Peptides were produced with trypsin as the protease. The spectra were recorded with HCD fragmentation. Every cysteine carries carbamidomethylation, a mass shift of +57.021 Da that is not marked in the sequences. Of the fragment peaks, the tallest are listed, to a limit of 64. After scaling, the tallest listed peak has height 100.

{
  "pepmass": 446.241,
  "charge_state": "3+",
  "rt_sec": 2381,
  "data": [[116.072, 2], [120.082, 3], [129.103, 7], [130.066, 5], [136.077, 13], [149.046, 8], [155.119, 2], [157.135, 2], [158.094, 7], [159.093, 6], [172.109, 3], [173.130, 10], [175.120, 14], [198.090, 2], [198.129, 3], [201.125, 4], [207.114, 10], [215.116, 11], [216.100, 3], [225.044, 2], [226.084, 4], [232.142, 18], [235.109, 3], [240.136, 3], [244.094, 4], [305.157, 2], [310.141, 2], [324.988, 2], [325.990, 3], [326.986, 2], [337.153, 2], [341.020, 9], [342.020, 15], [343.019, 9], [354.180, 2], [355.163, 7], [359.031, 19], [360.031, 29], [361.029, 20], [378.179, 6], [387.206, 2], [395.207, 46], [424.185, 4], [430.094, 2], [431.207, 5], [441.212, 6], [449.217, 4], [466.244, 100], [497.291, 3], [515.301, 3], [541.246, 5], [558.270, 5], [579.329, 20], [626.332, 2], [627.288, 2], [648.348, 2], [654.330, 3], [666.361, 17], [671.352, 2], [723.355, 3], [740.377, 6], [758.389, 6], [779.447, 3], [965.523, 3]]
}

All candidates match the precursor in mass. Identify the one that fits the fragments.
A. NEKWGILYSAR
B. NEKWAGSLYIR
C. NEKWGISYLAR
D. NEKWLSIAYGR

Result: D, NEKWLSIAYGR.

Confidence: 99%
Marked peaks:
imm Y: 136.077
y1-NH3+: 158.094
imm W: 159.093
int(LS-CO): 173.130
y1+: 175.120
int(LS): 201.125
int(AY-CO): 207.114
y2-NH3+: 215.116
a2+: 216.100
b2-H2O+: 226.084
y2+: 232.142
int(AY): 235.109
b2+: 244.094
b3-H2O+: 354.180
b3-NH3+: 355.163
y3-NH3+: 378.179
int(WLS): 387.206
y3+: 395.207
y4-NH3+: 449.217
y4+: 466.244
int(KWLS): 515.301
b4-NH3+: 541.246
b4+: 558.270
y5+: 579.329
y6-H2O+: 648.348
b5-NH3+: 654.330
y6+: 666.361
b5+: 671.352
b6-H2O+: 740.377
b6+: 758.389
y7+: 779.447
y8+: 965.523